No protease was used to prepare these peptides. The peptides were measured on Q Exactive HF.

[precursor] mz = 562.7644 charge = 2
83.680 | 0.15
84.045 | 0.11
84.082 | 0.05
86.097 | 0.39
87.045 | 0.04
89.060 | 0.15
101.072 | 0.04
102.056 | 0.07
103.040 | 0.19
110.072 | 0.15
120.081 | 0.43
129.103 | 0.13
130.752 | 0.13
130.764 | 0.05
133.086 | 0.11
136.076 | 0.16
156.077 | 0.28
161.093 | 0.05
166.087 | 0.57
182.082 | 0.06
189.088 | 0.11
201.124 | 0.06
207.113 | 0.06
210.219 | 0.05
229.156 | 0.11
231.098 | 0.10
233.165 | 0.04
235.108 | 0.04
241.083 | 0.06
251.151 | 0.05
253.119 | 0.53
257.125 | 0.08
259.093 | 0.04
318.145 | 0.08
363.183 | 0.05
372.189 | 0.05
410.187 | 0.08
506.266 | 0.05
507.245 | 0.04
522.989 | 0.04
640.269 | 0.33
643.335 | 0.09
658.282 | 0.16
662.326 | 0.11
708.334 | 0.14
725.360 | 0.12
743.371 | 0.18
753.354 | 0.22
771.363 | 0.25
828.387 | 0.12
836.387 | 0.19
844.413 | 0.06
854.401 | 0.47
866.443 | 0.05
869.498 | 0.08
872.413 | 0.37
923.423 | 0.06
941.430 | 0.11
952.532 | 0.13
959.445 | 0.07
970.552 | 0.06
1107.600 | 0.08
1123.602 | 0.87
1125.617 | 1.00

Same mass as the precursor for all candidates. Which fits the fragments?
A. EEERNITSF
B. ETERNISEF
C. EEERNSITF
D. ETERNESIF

Candidate A: EEERNITSF. The number of matched b and y ions is 8 for A, 5 for B, 5 for C and 3 for D.

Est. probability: 99%
Labelled peaks:
ion	m/z
y1+	166.087
y2+	253.119
b7-H2O+	854.401
imm(F)	120.081
imm(L/I)	86.097
b7+	872.413
b5-H2O+	640.269
b6+	771.363
b6-H2O+	753.354
a6+	743.371
b5+	658.282
internal-TS	189.088
imm(E-H2O)	84.045
b8-H2O+	941.430
a2+	231.098
b8+	959.445
a1+	102.056
b2-H2O+	241.083
a7+	844.413
internal-TS-CO	161.093
y7+	866.443
b2+	259.093
y2-H2O+	235.108